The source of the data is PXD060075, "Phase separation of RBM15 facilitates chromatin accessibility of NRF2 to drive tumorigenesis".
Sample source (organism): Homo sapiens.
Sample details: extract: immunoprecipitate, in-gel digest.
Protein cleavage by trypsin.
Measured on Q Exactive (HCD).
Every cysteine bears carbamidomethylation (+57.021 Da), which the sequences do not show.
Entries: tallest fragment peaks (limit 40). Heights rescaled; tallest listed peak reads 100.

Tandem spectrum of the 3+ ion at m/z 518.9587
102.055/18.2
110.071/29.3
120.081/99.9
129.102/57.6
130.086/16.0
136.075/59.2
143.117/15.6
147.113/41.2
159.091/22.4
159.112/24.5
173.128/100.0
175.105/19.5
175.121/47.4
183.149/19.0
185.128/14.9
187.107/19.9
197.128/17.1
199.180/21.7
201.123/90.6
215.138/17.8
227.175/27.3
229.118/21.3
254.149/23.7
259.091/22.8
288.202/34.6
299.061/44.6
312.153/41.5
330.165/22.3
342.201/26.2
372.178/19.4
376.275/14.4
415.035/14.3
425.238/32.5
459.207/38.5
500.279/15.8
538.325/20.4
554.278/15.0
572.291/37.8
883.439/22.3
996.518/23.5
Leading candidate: SLEELPVDIILASVG (almost certain)
Calculated mass: 1553.8552 Da; Matched intensity: 42%; Backbone bonds with an ion: 7 of 14; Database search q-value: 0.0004; Taxon: Homo sapiens; Precursor neutral mass: 1553.854 Da
Fragment matches:
E immonium: 102.06
a2: 173.13
y2: 175.11
b2: 201.12
b3-H2O: 312.15
b3: 330.17
int DII: 342.20
int LEE: 372.18
int LPVD: 425.24
b4: 459.21
int PVDII: 538.33
b5-H2O: 554.28
b5: 572.29
b8: 883.44
b9: 996.52